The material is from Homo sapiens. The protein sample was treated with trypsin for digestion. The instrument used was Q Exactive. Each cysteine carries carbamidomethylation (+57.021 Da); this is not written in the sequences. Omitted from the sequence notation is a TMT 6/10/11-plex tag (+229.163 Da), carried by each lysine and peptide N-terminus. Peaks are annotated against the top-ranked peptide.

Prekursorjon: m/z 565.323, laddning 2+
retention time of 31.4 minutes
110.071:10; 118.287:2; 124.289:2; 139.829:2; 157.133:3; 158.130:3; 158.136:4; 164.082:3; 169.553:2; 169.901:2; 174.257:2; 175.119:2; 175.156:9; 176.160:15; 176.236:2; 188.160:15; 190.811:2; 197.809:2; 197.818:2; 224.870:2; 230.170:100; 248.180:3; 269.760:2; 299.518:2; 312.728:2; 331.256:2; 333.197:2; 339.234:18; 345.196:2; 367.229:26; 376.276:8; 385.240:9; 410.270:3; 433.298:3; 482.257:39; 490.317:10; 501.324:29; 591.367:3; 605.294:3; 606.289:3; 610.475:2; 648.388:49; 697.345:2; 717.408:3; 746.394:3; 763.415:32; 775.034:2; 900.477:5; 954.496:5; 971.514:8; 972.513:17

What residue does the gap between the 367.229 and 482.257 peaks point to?
Spacing 115.028 -> asparagine (N) with deamidation, residue mass 115.027.

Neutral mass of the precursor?
The expression (m/z − 1.00728) × 2 evaluates to 1128.631 Da.

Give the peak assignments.
y1 +K at 376.276; y2 +G at 433.298; y3 +G at 490.317; y4 +T at 591.367; y5 +G at 648.388; y6 +N(+0.98) at 763.415; b1 +H at 367.229; b2 +N(+0.98) at 482.257; b5 +GTG at 697.345; y6-NH3 at 746.394; a1 at 339.234; immonium H at 110.071; tag ion at 230.170

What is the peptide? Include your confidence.
HN(+0.98)GTGGK, firm, 99%